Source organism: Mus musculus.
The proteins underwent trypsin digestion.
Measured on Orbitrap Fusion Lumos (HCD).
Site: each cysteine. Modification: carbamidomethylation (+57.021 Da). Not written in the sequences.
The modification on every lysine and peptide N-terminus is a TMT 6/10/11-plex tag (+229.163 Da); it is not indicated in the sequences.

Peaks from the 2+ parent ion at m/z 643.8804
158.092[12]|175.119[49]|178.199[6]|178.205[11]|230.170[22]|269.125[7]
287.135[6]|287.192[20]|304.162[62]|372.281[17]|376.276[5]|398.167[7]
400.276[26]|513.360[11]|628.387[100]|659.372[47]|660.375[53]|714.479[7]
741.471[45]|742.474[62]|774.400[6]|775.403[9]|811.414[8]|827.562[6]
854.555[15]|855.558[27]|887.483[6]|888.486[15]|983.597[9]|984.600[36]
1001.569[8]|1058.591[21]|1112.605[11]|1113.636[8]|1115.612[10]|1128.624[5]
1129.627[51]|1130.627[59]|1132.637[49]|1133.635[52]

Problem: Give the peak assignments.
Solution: b4 628.387, y2 304.162, y1 175.119, y5 659.372, b5 741.471, b2 400.276, tag ion 230.170, b1 287.192, a2 372.281, b6 854.555, y1-NH3 158.092, b3 513.360, b7 983.597, y7 887.483, y2-NH3 287.135, y6 774.400

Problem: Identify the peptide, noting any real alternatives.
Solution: GIIDLIEER
Estimated probability: 0.99
Lower-ranked matches: nothing close